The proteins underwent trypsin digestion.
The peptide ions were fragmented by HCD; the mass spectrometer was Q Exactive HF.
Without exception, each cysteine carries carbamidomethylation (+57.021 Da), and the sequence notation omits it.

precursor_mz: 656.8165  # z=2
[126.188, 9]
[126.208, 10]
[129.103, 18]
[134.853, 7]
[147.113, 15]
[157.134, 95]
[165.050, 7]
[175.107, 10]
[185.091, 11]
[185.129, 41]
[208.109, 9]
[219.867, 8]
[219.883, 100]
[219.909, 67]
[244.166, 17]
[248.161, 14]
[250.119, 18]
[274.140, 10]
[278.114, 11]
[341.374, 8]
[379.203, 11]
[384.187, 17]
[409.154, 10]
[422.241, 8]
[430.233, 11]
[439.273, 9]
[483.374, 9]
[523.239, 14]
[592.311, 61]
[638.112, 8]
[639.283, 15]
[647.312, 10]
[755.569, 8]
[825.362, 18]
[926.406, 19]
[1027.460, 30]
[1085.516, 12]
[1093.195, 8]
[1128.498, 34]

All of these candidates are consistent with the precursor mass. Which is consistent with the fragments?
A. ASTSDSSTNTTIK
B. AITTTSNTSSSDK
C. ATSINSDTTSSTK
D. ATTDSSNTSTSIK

B.

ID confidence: 99%
Peak annotations: 129.103 y1-H2O, 147.113 y1, 157.134 a2, 185.129 b2, 523.239 y5, 825.362 y8, 926.406 y9, 1027.460 y10, 1128.498 y11